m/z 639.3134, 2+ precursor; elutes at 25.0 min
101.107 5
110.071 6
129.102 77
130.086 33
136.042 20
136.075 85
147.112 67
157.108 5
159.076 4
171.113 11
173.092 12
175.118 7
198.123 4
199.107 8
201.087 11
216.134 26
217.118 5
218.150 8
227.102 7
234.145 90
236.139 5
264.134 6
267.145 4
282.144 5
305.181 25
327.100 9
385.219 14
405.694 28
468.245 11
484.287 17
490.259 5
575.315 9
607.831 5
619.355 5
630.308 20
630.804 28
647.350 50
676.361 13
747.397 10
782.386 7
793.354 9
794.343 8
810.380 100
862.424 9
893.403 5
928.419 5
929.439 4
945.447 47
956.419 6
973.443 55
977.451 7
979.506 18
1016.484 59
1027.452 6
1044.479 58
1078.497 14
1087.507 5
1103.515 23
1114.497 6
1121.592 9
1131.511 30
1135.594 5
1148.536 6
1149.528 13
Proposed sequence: RVEVYM(diox)YASK
Probability correct: 0.90
Molecular formula: C56H88N14O18S
Error: +0.1 ppm
Measured neutral mass: 1276.612 Da
Stretches of unproven order: R1-E3
Peaks accounted for: 147.112: y1, 234.145: y2, 305.181: y3, 468.245: y4, 794.343: y6, 893.403: y7, 385.219: b3, 484.287: b4, 647.350: b5, 810.380: b6, 405.694: b6 2+, 973.443: b7, 1044.479: b8, 1131.511: b9, 129.102: y1-H2O, 130.086: y1-NH3, 216.134: y2-H2O, 217.118: y2-NH3, 1103.515: y9-H2O, 793.354: b6-NH3, 956.419: b7-NH3, 1027.452: b8-NH3, 619.355: a5, 782.386: a6, 945.447: a7, 1016.484: a8, 630.308: parent-H2O 2+, 630.804: parent-NH3 2+, 159.076: int AS, 327.100: int YM(diox), 101.107: imm K, 136.075: imm Y

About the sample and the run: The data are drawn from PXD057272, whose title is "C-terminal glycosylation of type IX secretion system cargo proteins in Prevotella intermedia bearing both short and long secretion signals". Sample: Prevotella intermedia ATCC 25611 = DSM 20706. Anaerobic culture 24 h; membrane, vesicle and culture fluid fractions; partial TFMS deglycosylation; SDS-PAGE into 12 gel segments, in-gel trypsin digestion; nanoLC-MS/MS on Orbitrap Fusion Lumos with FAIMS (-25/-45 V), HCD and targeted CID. Conditions of this sample: strain: ATCC 25611; medium: brain-heart infusion and tryptic soy broth with hemin, vitamin K and cysteine; time: 24 h growth. Enzyme: trypsin. These spectra were measured on Orbitrap Fusion Lumos.